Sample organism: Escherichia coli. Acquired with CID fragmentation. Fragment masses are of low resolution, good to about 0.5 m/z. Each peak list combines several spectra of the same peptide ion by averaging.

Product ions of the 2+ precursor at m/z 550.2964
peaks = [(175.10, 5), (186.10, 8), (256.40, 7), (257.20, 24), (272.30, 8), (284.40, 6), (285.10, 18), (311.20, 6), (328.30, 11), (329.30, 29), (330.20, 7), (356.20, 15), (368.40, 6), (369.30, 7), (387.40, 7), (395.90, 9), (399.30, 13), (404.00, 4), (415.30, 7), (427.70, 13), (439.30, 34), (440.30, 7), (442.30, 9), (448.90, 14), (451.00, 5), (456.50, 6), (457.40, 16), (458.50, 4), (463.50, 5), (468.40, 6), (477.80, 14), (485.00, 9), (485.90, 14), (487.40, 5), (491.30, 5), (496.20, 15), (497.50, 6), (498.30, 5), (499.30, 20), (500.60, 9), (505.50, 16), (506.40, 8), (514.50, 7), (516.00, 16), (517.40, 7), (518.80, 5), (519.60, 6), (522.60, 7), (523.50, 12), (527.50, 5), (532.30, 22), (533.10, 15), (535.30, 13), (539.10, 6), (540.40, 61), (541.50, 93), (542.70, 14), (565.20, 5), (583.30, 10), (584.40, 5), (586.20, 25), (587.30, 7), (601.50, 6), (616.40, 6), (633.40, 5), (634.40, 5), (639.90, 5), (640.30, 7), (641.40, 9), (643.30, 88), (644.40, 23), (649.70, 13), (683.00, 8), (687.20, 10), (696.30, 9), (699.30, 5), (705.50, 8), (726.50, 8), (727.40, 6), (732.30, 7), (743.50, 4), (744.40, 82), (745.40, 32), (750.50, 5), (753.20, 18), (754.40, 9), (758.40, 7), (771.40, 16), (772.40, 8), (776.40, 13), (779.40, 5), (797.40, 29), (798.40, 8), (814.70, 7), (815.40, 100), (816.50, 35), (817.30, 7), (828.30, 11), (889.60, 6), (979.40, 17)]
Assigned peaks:
815.40	y_9
541.50	p-H2O++
643.30	y_7
744.40	y_8
816.50	y_9 isotope
439.30	b_6-H2O
745.40	y_8 isotope
329.30	y_3
797.40	y_9-H2O
586.20	y_6
257.20	a_4
644.40	y_7 isotope
499.30	y_5
285.10	b_4
771.40	b_10
496.20	b_7-H2O
356.20	b_5
828.30	b_11
583.30	b_8-H2O
442.30	y_4
186.10	b_3
272.30	y_2
772.40	b_10 isotope
640.30	b_9-H2O
440.30	b_6-H2O isotope
587.30	y_6 isotope
311.20	y_3-H2O
175.10	y_1
Putative peptide: AGGVATGSGLGPR
Confidence: very high
Calculated mass: 1098.5782 Da | Backbone bonds with an ion: 10 of 12